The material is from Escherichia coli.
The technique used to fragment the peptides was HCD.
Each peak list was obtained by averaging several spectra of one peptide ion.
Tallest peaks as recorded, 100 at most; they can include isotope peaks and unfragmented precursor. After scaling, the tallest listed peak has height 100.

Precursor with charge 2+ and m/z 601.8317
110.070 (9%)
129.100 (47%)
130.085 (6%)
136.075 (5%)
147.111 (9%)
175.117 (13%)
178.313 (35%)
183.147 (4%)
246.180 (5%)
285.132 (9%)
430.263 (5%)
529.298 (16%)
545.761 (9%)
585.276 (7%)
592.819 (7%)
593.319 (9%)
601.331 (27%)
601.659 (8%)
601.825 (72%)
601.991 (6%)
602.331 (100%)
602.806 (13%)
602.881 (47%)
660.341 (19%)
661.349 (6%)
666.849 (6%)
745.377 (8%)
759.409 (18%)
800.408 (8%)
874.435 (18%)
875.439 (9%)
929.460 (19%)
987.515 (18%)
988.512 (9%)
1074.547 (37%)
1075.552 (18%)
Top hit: KSLDVMGSPIR
Match probability: 0.99
Modifications: none
Calculated monoisotopic mass: 1201.6489 Da
Cleavages seen: 7 of 10
Peak annotations: y1+ +R at 175.12 | y5+ at 529.30 | y6+ +M at 660.34 | y7+ +V at 759.41 | y8+ +D at 874.44 | y9+ +L at 987.52 | y10+ +S at 1074.55 | precursor-H2O++ at 592.82 | precursor++ at 601.83 | precursor-H2O++ iso1 at 593.32 | precursor++ iso1 at 602.33 | y6+ iso1 at 661.35 | y8+ iso1 at 875.44 | y9+ iso1 at 988.51 | y10+ iso1 at 1075.55